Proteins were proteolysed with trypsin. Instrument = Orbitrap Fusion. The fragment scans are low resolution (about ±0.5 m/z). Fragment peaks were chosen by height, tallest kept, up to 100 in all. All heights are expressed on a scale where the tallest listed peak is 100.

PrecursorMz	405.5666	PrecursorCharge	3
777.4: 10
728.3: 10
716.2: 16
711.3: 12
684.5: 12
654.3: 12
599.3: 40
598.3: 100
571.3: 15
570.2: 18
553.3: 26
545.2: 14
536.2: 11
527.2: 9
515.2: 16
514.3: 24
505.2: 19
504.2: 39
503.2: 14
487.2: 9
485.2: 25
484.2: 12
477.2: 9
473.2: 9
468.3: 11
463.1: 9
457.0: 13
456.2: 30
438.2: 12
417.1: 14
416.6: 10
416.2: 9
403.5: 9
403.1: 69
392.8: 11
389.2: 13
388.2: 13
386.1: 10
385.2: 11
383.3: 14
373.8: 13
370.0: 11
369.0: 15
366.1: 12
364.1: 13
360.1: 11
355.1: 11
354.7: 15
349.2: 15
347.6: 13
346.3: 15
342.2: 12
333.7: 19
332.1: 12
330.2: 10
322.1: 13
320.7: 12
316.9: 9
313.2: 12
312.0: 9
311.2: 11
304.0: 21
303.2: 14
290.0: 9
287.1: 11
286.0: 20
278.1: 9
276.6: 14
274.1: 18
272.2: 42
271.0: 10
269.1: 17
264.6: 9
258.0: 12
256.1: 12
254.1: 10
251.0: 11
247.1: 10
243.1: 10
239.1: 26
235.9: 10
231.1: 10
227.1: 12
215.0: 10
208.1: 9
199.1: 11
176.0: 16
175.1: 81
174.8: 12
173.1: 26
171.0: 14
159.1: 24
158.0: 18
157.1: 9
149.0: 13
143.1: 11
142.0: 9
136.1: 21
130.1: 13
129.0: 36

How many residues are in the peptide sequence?
It has 10 residues.

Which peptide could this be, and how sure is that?
VRVENLTVER (0.99)

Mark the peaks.
b2++ (129.0), y1 (175.1), b2 (256.1), b3 (355.1), y3-H2O (385.2), y3 (403.1), b8++ (456.2), b4 (484.2), y4 (504.2), b5 (598.3), b5 13C (599.3), b6 (711.3)